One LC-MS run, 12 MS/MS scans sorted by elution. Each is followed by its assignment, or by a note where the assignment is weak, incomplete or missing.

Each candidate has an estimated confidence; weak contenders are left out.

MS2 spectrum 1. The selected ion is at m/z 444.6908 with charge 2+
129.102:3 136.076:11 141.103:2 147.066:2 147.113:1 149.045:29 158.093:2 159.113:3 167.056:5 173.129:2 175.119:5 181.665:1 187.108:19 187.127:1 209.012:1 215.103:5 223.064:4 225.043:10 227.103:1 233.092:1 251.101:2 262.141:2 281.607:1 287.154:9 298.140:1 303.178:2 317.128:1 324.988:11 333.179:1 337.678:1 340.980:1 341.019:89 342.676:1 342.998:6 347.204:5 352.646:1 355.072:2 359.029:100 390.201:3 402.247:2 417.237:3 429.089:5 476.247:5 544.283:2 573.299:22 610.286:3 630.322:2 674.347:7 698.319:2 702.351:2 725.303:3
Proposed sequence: YDGYGADK, very likely
Ions assigned:
y1-H2O: 129.10
imm Y: 136.08
y1: 147.11
a2: 251.10
y2: 262.14
y3: 333.18
y4: 390.20
y6: 610.29
Probable second peptide in the scan: DVTPEATR/2 at m/z 444.73, with y1 175.12, b2 215.10, y3 347.20, y4 476.25, y5 573.30, y6 674.35

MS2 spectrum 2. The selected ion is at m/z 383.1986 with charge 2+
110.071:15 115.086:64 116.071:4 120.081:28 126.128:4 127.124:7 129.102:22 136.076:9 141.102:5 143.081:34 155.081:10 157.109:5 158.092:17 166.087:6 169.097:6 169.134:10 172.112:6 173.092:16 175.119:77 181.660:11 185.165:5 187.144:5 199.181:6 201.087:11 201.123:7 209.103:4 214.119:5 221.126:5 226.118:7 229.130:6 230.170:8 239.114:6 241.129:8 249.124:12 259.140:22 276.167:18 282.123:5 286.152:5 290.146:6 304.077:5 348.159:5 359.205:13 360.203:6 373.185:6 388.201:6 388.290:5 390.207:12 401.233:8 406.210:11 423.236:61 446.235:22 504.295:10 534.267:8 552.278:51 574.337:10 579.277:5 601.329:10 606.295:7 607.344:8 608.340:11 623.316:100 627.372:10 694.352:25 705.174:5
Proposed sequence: AAAEFTR, near certain
Ions assigned:
a2: 115.09
imm F: 120.08
b2: 143.08
y1-H2O: 157.11
y1-NH3: 158.09
int. AE-CO: 173.09
y1: 175.12
int. AE: 201.09
b3: 214.12
int. FT-CO: 221.13
int. FT: 249.12
y2-NH3: 259.14
y2: 276.17
y3-NH3: 406.21
y3: 423.24
y4-H2O: 534.27
y4: 552.28
y5-NH3: 606.30
y5: 623.32
y6: 694.35

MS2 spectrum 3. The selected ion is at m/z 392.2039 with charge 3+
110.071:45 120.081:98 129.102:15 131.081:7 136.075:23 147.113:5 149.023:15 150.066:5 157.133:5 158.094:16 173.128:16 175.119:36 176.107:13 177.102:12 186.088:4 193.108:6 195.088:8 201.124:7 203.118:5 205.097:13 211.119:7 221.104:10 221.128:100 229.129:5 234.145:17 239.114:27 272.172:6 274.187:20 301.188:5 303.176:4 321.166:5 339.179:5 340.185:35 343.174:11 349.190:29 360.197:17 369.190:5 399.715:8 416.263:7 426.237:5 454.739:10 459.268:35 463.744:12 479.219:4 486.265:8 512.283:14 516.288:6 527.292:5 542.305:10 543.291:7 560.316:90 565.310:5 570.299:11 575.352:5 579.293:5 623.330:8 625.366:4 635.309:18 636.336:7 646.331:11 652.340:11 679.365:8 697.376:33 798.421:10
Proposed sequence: TFGATHTVNAR, near certain
Ions assigned:
imm H: 110.07
imm F: 120.08
y1-NH3: 158.09
int. TV-CO: 173.13
y1: 175.12
int. FG-CO: 177.10
int. NA: 186.09
int. TV: 201.12
int. FG: 205.10
int. TH-CO: 211.12
int. TH-H2O: 221.10
a2: 221.13
y2-NH3: 229.13
int. TH: 239.11
y6-H2O++: 340.19
y3-NH3: 343.17
y6++: 349.19
y3: 360.20
y7++: 399.72
y9-H2O++: 454.74
y4: 459.27
y9++: 463.74
y5-H2O: 542.31
y5-NH3: 543.29
y5: 560.32
y6-H2O: 679.37
y6: 697.38
y7: 798.42

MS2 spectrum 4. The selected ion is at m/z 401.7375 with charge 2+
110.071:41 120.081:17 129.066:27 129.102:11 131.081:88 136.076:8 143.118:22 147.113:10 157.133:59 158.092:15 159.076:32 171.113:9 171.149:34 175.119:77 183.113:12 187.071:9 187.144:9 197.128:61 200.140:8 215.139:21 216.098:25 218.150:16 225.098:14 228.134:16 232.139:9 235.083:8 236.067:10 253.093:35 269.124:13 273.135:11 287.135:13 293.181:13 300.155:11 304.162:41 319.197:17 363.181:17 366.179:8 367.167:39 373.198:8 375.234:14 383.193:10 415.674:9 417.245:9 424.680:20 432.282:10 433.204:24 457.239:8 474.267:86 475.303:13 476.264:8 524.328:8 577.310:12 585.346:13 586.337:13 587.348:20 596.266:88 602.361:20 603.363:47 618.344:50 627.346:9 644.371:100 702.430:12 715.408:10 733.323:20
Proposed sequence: ALGELTAK, very likely
Ions assigned:
y1-H2O: 129.10
y1: 147.11
a2: 157.13
y2-H2O: 200.14
y2: 218.15
y3: 319.20
y4: 432.28
y6: 618.34
Probable second peptide in the scan: SAGLGLER/2 at m/z 401.72, with b2 159.08, y1 175.12, b3 216.10, y2 304.16, y3 417.25, y4 474.27, y5 587.35, y6 644.37, y7 715.41

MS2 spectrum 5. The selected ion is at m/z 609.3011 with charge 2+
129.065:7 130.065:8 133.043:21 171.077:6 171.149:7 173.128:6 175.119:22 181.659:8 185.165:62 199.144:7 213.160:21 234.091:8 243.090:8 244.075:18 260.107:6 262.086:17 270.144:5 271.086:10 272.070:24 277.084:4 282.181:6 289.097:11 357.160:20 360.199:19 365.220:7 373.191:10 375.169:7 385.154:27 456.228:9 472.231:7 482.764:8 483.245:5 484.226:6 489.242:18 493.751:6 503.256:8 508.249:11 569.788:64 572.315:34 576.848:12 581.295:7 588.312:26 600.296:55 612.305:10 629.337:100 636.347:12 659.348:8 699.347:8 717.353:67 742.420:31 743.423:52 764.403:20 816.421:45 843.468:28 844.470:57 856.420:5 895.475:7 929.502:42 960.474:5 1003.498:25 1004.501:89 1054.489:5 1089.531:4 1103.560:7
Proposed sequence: QC(cam)LVEVEGQR, near certain
Ions assigned:
imm C(cam): 133.04
y1: 175.12
b2-H2O: 271.09
b2-NH3: 272.07
b2: 289.10
y3: 360.20
b3-NH3: 385.15
b4-NH3: 484.23
y4: 489.24
y5: 588.31
parent-H2O++: 600.30
y6-H2O: 699.35
y6: 717.35
y7: 816.42
y8: 929.50
y9: 1089.53
Probable second peptide in the scan: IVC(cam)TLGPATQR/2 at m/z 608.33, with b2 213.16, b3 373.19, y5 572.32, y6 629.34, y7 742.42, y8 843.47, y9 1003.50

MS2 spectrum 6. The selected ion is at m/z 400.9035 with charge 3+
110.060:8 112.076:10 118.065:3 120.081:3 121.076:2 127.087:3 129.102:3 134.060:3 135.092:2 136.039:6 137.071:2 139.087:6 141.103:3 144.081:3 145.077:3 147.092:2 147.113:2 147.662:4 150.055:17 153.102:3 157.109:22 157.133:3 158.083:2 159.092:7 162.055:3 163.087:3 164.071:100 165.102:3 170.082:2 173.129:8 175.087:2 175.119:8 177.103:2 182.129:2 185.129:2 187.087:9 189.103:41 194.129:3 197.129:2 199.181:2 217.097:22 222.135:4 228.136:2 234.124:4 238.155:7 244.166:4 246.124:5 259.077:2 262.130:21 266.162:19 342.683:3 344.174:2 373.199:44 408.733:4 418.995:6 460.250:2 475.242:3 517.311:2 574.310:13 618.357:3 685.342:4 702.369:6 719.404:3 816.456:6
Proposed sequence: LASLPTTVKDR, very likely
Ions assigned:
y1-H2O: 157.11
a2: 157.13
y1: 175.12
b2: 185.13
a3: 244.17
y7++: 408.73
y4: 517.31
y5: 618.36
y6: 719.40
y7: 816.46

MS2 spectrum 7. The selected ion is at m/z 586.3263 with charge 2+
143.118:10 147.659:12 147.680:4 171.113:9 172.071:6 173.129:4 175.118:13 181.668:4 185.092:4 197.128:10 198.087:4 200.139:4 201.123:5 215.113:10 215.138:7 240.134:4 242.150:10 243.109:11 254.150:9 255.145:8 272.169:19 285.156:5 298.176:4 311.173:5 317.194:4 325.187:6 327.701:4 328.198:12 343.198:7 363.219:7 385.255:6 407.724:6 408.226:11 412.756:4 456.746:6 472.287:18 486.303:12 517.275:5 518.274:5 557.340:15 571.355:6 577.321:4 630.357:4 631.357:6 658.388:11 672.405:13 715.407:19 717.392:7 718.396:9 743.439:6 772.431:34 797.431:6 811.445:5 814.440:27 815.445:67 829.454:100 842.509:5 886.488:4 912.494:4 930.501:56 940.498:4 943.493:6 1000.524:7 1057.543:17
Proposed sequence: AGLTGGGTATLPR, near certain
Ions assigned:
int. GGG: 172.07
y1: 175.12
int. LT-H2O: 197.13
int. LT: 215.14
b3: 242.15
y2-NH3: 255.15
y2: 272.17
b4-H2O: 325.19
b4: 343.20
y3: 385.26
y10-H2O++: 456.75
y4: 486.30
y5: 557.34
parent-H2O++: 577.32
y6: 658.39
y7: 715.41
y8: 772.43
y9-H2O: 811.45
y9: 829.45
y10-H2O: 912.49
y10: 930.50
Probable second peptide in the scan: LGGGAPSLAEAAR/2 at m/z 585.32, with b2 171.11, b4 285.16, y3 317.19, y5 517.28, y6 630.36, y7 717.39, y8 814.44

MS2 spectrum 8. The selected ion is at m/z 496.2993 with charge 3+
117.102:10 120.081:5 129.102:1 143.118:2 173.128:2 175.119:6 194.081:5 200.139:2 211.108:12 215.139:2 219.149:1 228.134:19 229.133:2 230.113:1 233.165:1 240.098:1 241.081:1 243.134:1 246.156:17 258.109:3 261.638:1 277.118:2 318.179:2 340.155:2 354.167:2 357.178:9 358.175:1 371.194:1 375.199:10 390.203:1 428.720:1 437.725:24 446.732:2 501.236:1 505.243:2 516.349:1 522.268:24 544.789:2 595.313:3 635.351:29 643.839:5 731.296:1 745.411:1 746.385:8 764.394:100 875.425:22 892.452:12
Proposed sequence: AVEKVTETLLKGAK, toss-up
Ions assigned:
y1-H2O: 129.10
a2: 143.12
y2-H2O: 200.14
y5: 516.35
Probable second peptide in the scan: VQELFEAR/2 at m/z 496.26, with y1 175.12, b2 228.13, y2 246.16, b3 357.18, y3 375.20, y4 522.27, y5 635.35, y6 764.39, y7 892.45

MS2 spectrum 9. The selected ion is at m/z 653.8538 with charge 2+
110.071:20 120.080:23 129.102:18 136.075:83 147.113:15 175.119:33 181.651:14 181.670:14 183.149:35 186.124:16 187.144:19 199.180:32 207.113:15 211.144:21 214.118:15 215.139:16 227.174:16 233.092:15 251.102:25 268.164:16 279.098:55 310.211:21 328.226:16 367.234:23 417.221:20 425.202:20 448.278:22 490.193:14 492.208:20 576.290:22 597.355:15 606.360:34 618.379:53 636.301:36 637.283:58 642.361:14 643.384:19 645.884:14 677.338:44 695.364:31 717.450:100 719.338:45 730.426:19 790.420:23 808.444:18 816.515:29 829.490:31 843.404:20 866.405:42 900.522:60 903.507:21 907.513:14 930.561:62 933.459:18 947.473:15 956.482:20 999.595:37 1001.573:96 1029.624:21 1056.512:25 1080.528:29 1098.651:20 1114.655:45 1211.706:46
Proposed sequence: LLTLFGTEEQR, very likely
Ions assigned:
imm F: 120.08
y1: 175.12
a2: 199.18
b2: 227.17
b3-H2O: 310.21
b3: 328.23
y6: 719.34
y7: 866.41
y9: 1080.53
Probable second peptide in the scan: YDVNVVGLTLSK/2 at m/z 654.36, with y1 147.11, b2 279.10, y4 448.28, b4 492.21, y6 618.38, y7 717.45, y8 816.52, y9 930.56

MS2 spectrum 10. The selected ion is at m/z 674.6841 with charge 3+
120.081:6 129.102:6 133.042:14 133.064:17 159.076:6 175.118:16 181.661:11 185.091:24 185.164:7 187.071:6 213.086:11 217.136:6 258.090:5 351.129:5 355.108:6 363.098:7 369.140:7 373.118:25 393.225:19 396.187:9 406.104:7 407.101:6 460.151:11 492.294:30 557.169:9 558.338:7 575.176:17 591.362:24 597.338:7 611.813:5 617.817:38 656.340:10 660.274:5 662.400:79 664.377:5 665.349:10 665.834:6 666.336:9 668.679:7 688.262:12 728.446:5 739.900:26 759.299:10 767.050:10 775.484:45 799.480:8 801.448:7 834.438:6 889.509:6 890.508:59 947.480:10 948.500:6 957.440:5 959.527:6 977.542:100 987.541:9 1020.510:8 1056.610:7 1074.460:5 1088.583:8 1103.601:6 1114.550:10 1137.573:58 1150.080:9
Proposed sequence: QNLGMPGMHGTVAAVAALQR, very likely
Ions assigned:
y1: 175.12
b4-NH3: 396.19
y5: 558.34
y12++: 597.34
parent-H2O+++: 668.68
y7: 728.45
y15++: 739.90
y8: 799.48
y19++: 947.48
y11: 1056.61

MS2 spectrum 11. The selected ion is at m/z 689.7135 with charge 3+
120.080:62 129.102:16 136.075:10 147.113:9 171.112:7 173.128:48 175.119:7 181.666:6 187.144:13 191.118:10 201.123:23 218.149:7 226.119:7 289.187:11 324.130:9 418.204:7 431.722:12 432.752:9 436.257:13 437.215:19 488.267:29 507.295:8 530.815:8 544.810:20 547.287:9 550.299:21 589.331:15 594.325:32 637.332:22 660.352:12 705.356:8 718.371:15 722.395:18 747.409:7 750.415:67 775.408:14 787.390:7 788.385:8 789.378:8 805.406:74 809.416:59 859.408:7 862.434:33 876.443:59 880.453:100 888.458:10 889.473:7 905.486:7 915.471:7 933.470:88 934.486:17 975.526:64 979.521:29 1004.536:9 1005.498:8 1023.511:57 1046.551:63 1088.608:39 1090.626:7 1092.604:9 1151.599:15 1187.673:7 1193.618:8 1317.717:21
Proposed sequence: SLLDAHIPQLVASQSAFAAK, near certain
Ions assigned:
imm F: 120.08
y1-H2O: 129.10
y1: 147.11
int. VA: 171.11
a2: 173.13
b2: 201.12
y2: 218.15
int. PQ: 226.12
y3: 289.19
int. DAH: 324.13
y9-H2O++: 431.72
y4: 436.26
int. LDAH: 437.22
b9++: 488.27
y5: 507.30
b10++: 544.81
y6: 594.33
b6: 637.33
y7-NH3: 705.36
b7: 750.42
y8: 809.42
y9-H2O: 862.43
y9: 880.45
b9: 975.53
y10: 979.52
b10: 1088.61
y11: 1092.60
b11: 1187.67
y13: 1317.72

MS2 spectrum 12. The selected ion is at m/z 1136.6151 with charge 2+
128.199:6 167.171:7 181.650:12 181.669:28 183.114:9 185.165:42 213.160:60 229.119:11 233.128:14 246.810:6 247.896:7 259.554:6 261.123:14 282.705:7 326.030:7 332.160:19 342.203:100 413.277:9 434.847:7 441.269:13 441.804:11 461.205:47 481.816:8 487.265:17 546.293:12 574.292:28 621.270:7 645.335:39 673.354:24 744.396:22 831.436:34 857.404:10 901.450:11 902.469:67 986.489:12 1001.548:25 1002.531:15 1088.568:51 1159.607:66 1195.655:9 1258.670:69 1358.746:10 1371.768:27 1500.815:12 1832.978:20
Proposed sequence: IVEVPYAEIVASVASVSAGPGTR, near certain
Ions assigned:
a2: 185.17
b2: 213.16
int. VE: 229.12
int. PY-CO: 233.13
int. PY: 261.12
int. PYA: 332.16
b3: 342.20
a4: 413.28
b4: 441.27
int. PYAE: 461.21
y5: 487.27
int. PYAEI: 574.29
y7: 645.34
int. PYAEIV: 673.35
y8: 744.40
y9: 831.44
b8: 901.45
y10: 902.47
y11: 1001.55
y12: 1088.57
y13: 1159.61
y14: 1258.67
y15: 1371.77
y16: 1500.82

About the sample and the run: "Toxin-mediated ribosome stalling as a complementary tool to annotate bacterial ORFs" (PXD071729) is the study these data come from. Sample origin: Mycobacterium tuberculosis H37Rv. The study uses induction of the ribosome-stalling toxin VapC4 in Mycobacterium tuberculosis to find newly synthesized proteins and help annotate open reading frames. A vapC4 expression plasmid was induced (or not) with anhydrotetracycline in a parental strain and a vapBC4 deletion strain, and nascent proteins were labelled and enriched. Proteolysis: trypsin. Spectra were acquired on Orbitrap Eclipse.